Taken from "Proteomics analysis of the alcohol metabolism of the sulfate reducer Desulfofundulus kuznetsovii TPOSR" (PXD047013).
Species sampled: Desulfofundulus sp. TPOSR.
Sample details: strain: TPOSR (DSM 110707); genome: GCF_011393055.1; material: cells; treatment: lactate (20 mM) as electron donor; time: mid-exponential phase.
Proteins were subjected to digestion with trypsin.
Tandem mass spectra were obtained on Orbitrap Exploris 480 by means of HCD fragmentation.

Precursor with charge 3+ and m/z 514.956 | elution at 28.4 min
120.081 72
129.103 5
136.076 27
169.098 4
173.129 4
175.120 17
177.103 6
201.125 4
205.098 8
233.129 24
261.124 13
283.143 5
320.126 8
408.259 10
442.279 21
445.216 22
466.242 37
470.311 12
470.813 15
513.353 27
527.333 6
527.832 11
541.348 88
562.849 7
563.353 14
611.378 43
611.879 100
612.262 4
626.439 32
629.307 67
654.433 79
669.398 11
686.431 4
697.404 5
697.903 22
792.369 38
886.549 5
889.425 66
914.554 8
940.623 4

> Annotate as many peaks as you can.
b5 541.348 | b6 654.433 | y5 629.307 | y7 889.425 | y6 792.369 | y4 466.242 | a6 626.439 | immonium Y 136.076 | a5 513.353 | internal-PY-CO 233.129 | y7²⁺ 445.216 | b4 442.279 | y1 175.120 | internal-PY 261.124 | b8 914.554 | a8 886.549

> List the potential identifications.
- RITAVLPYYGYAR (secure, 99%)

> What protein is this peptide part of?
Ribose-phosphate pyrophosphokinase (prs, A0A6N7IUM0, Desulfofundulus thermobenzoicus), residues 88 to 100; number of other genes with the same peptide: 1.

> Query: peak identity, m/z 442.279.
The ion observed at m/z 442.279 is b4. It represents the first 4 residues (RITA), charge 1+.

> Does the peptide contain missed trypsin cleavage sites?
Missed cleavages: 1; C-terminal to R1.

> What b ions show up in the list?
b4, b5, b6 and b8.